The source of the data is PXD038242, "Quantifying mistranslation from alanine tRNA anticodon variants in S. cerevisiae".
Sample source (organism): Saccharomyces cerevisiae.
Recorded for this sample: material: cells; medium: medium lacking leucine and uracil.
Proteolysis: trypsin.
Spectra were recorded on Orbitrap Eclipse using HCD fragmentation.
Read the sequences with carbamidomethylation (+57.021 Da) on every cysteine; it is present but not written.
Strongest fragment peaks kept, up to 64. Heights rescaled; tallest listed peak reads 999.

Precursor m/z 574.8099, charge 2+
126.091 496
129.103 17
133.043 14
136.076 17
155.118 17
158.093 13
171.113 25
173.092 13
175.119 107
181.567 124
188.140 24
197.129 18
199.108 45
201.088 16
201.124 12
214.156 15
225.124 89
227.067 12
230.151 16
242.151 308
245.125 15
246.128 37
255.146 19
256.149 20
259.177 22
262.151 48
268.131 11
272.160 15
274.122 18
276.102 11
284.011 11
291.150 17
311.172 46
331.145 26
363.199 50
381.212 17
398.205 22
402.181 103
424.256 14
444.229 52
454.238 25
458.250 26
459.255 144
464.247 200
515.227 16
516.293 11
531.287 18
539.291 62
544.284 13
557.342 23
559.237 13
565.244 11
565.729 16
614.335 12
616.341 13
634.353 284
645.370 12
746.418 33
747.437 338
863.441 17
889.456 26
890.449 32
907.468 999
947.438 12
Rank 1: AK(+42.01)CLK(+42.01)TTSR [0.90]
Monoisotopic mass: 1147.6019 Da
Bond coverage: 8 of 8
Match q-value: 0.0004
Protein match: Inositol hexakisphosphate kinase 1 (KCS1, Q12494)
Protein positions: 798-806
Taxon: Saccharomyces cerevisiae
Precursor neutral mass: 1147.605 Da
Residues whose order the peaks leave open: none
Peak labels:
* 175.119 = y(1)+
* 262.151 = y(2)+
* 363.199 = y(3)+
* 464.247 = y(4)+
* 634.353 = y(5)+
* 747.437 = y(6)+
* 907.468 = y(7)+
* 454.238 = y(7)++
* 539.291 = y(8)++
* 242.151 = b(2)+
* 402.181 = b(3)+
* 158.093 = y(1)-NH3+
* 245.125 = y(2)-NH3+
* 616.341 = y(5)-H2O+
* 889.456 = y(7)-H2O+
* 890.449 = y(7)-NH3+
* 225.124 = b(2)-NH3+
* 214.156 = a(2)+
* 246.128 = int(CL-CO)
* 272.160 = int(K(+42.01)T)
* 274.122 = int(CL)
* 331.145 = int(K(+42.01)C)
* 444.229 = int(K(+42.01)CL)
* 614.335 = int(K(+42.01)CLK(+42.01))
* 126.091 = imm K(ac)-NH3
* 133.043 = imm C(cam)